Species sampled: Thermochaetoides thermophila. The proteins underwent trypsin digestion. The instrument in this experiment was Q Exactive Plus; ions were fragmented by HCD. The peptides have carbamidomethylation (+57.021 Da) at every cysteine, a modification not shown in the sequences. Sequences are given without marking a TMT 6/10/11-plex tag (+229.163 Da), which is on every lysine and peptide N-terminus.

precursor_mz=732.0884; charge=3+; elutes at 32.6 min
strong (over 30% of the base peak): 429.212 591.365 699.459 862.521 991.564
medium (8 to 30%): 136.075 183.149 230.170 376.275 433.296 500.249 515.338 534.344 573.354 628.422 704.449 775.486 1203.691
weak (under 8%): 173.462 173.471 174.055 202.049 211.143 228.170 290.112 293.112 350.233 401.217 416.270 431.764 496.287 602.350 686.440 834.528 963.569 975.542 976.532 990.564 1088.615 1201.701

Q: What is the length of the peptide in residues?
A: A total of 16 residues.

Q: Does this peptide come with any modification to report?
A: Yes, it bears dioxidation on W10.

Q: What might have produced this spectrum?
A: SVVIAYEPIW[Dioxidation]AIGTGK (0.90)

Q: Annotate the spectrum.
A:
376.275	y1
433.296	y2
534.344	y3
591.365	y4
704.449	y5
775.486	y6
1203.691	y9
602.350	y9++
416.270	b2
515.338	b3
628.422	b4
699.459	b5
862.521	b6
991.564	b7
1088.615	b8
1201.701	b9
573.354	y4-H2O
686.440	y5-H2O
975.542	y7-H2O
976.532	y7-NH3
834.528	a6
963.569	a7
183.149	int PI-CO
211.143	int PI
290.112	int W[Dioxidation]A
293.112	int YE
429.212	int PIW[Dioxidation]
500.249	int PIW[Dioxidation]A
136.075	imm Y
230.170	cleaved tag